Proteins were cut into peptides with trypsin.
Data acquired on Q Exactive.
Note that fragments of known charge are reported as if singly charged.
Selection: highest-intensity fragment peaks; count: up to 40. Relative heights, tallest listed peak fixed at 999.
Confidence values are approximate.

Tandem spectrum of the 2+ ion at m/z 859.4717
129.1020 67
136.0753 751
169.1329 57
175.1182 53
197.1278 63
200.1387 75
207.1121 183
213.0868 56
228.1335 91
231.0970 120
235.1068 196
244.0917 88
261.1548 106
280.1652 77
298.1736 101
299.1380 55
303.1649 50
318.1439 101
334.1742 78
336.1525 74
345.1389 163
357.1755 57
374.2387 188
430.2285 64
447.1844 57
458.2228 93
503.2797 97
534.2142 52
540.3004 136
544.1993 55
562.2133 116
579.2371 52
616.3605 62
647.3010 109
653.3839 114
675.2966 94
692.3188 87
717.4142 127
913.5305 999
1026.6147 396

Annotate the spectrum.
y3 +GGK (261.15), y4 +L (374.24), y5 +E (503.28), y6 +L (616.36), y7 +T (717.41), y9 +PV (913.53), y10 +I (1026.61), b2 +YA (235.11), b3 +T (336.15), b5 +EN (579.24), b6 +I (692.32), y1-H2O (129.10), b3-H2O (318.14), b4-H2O (447.18), b5-NH3 (562.21), b6-NH3 (675.30), a2 (207.11), int PV-CO (169.13), int PV (197.13), int NI-CO (200.14), int TE-H2O (213.09), int NI (228.13), int TE (231.10), int EN (244.09), int PVT-H2O (280.17), int PVT (298.17), int TEN (345.14), int ENI (357.18), int TENI (458.22), int PVTLE (540.30), int PVTLEL (653.38), imm(Y) (136.08)

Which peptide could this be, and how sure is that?
YATENIIPVTLELGGK (very high, 99%)